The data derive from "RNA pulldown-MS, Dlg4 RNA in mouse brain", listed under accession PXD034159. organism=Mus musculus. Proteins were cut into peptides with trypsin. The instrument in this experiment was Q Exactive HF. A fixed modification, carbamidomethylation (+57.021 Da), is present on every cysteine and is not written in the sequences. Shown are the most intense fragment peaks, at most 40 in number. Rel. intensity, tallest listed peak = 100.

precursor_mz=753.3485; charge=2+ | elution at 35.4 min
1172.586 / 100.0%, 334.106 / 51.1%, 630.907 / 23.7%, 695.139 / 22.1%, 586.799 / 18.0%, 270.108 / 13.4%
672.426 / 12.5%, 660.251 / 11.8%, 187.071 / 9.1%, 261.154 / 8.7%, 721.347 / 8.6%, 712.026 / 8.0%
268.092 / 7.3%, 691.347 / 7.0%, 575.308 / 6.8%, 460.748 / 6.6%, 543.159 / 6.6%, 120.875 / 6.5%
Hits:
1. DAM(ox)PSDANLNSINK 90%
Error: -0.2 ppm | Share of listed intensity explained: 66% | Taxon: Mus musculus | Neutral mass: 1504.682 Da | Order not shown by the fragments: D1-A2, P4-L9, N10-I12, N13-K14
Peak assignments:
261.154 y2
575.308 y5
1172.586 y11
586.799 y11²⁺
187.071 b2
334.106 b3
270.108 b3-CH4SO
721.347 prec-CH4SO²⁺